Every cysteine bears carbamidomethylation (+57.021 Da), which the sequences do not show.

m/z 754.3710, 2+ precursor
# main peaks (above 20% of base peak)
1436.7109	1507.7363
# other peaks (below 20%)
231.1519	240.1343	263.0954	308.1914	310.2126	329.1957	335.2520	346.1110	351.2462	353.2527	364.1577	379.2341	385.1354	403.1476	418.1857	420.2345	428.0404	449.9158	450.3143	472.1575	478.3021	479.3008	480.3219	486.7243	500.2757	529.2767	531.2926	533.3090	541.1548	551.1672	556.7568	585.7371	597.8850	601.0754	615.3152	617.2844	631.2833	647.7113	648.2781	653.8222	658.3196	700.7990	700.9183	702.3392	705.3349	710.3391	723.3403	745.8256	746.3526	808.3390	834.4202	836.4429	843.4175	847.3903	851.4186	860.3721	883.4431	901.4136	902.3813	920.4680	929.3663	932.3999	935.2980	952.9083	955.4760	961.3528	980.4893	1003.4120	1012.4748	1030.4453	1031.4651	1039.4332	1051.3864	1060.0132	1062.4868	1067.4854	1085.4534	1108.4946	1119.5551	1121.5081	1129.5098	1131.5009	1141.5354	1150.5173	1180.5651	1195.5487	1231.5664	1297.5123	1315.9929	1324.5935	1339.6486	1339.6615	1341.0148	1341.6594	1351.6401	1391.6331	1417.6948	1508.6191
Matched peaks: {"y3": 329.1957, "y5": 529.2767, "y6": 658.3196, "y8": 901.4136, "y9": 1030.4453, "y10": 1129.5098, "y12": 1339.6486, "y13": 1436.7109, "b4": 379.2341, "b5": 478.3021, "y10-NH3^2": 556.7568, "y13-NH3^2": 710.3391, "parent": 1507.7363, "internal PLV": 310.2126}
Proposed peptide: APPLVENEEAEPGR (prob. 99%)
Modifications: none
Formula: C64H102N18O24
Error: -2.6 ppm
Explained intensity: 47%
Backbone bonds with an ion: 8 of 13
Protein: PDZ domain-containing protein GIPC1 (GIPC1, O14908)
Position in protein: 11-24
Taxon: Homo sapiens
Residues the ladder does not order: P3-L4, N7-E8, A10-E11, P12-R14

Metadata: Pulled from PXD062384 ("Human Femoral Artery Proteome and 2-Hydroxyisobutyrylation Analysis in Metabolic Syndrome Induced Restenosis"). Source organism: Homo sapiens. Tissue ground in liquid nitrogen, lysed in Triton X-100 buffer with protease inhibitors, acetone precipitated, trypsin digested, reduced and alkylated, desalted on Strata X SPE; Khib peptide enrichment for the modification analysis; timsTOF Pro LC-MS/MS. Protease used: trypsin. The spectra were recorded on timsTOF Pro. Fragments with a clear isotope pattern were recalculated as singly charged ions.